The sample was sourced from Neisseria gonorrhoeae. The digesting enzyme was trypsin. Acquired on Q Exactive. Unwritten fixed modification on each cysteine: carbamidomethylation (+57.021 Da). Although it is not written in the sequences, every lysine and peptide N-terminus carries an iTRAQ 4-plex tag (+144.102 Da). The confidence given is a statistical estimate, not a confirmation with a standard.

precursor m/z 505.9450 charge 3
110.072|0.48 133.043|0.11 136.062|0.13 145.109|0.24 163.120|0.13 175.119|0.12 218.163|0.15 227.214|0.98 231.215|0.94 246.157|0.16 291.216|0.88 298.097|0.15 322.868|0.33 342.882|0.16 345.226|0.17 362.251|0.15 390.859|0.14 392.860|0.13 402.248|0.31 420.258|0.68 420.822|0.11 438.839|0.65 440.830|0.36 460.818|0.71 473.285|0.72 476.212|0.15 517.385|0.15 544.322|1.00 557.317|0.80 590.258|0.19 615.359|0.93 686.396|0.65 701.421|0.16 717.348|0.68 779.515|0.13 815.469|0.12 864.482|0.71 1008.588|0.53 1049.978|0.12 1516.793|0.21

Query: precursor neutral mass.
1514.813 Da, calculated as (m/z − 1.00728) × 3.

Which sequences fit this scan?
  TVQAAAICHEK (confidence 99%)

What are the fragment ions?
110.07  immonium H
133.04  immonium C(cam)
145.11  cleaved tag
218.16  a1
246.16  b1
291.22  y1
298.10  int(CH)
345.23  b2
402.25  y2-18
420.26  y2
473.29  b3
544.32  b4
557.32  y3
615.36  b5
686.40  b6
717.35  y4

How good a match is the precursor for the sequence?
The deviation from the calculated m/z of 505.9446 is +0.8 ppm.

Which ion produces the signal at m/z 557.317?
The signal at m/z 557.317 is annotated y3: the last 3 residues (HEK), charge 1+.